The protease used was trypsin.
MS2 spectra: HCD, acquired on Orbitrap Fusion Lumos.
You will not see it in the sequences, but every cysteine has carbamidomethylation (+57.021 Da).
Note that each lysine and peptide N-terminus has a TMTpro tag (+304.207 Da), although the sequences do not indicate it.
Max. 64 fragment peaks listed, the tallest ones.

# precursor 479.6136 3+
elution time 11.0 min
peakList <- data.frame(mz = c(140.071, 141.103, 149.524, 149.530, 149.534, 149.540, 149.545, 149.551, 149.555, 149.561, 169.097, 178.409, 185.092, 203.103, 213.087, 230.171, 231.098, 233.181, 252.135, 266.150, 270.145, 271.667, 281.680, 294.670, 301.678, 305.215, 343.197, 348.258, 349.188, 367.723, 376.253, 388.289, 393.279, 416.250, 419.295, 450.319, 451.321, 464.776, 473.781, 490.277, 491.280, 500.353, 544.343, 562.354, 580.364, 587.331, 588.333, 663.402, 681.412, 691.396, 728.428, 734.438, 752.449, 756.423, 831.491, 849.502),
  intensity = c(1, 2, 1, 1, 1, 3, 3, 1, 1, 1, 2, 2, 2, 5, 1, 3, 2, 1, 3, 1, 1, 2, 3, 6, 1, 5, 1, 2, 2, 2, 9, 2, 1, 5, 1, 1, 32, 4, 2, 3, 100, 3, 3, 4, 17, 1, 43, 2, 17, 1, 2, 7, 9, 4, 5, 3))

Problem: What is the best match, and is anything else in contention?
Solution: ADPPATEK (confidence 0.99)

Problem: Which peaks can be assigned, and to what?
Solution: 141.10 -> internal PA-CO; 169.10 -> internal PA; 185.09 -> internal DP-CO; 203.10 -> internal TE-CO; 213.09 -> internal DP; 231.10 -> internal TE; 252.14 -> internal PAT-H2O; 266.15 -> internal PPA; 270.15 -> internal PAT; 281.68 -> y2-H2O 2+; 305.22 -> cleaved tag; 348.26 -> a1; 367.72 -> y4-H2O 2+; 376.25 -> b1; 416.25 -> y5-H2O 2+; 451.32 -> y1; 464.78 -> y6-H2O 2+; 473.78 -> y6 2+; 491.28 -> b2; 562.35 -> y2-H2O; 580.36 -> y2; 588.33 -> b3; 663.40 -> y3-H2O; 681.41 -> y3; 728.43 -> a5; 734.44 -> y4-H2O; 752.45 -> y4; 756.42 -> b5; 831.49 -> y5-H2O; 849.50 -> y5

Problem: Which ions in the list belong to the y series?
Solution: y1, y2, y3, y4, y5 and y6.